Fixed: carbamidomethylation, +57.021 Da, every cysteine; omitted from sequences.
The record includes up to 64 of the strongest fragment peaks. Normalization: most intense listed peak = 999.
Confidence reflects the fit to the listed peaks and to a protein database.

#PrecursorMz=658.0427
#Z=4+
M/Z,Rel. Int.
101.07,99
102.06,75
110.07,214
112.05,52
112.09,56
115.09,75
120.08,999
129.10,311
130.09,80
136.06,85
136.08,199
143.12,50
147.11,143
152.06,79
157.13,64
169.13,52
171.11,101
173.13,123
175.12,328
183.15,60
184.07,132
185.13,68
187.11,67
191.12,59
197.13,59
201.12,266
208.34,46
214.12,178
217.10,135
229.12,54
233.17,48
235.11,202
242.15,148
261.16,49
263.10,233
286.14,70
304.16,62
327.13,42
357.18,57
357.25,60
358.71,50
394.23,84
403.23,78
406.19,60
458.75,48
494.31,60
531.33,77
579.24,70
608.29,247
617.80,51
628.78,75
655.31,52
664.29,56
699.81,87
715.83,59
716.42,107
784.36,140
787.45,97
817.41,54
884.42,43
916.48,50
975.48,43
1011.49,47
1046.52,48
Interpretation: unknown

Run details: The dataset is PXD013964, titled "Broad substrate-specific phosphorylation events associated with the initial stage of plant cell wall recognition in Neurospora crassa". This one is from Neurospora crassa. Experimental condition: strain: FGSC 2489; genotype: wild type; medium: Vogel's salts, pre-grown on 2% sucrose; treatment: D-xylose; dose: 2 mM; time: 2 minute; extract: IMAC phosphopeptide enrichment. Instrument = Q Exactive.